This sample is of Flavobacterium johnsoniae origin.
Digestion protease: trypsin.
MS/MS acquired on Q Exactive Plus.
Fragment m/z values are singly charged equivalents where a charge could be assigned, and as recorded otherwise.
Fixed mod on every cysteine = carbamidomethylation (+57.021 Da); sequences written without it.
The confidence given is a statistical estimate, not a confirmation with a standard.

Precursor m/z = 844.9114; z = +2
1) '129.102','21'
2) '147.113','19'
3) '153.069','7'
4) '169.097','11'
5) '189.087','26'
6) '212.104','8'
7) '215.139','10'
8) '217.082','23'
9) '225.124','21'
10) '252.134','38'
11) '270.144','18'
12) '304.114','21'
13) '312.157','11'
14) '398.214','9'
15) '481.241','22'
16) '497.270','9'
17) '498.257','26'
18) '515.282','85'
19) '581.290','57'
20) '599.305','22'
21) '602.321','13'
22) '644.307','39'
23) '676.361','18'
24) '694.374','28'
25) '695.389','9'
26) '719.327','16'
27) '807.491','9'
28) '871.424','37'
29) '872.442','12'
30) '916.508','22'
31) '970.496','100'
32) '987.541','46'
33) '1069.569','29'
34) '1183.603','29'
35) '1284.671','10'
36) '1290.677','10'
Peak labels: y1-H2O = 129.102, y1 = 147.113, a2 = 189.087, b2 = 217.082, b3 = 304.114, y4 = 481.241, y5 = 644.307, b7 = 719.327, y7 = 871.424, y8 = 970.496, y9 = 1069.569, y10 = 1183.603, y11 = 1284.671
Best hit: SESTTNVVNIYGNYK (prob. 99%)
Modified residues: none
Elemental formula: C73H113N19O27
Theoretical neutral mass: 1687.8053 Da
Mass error: +1.7 ppm
Matched intensity: 44%
Bond coverage: 10 of 14
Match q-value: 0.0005
Residues whose order the peaks leave open: S1-E2, N9-I10, G12-Y14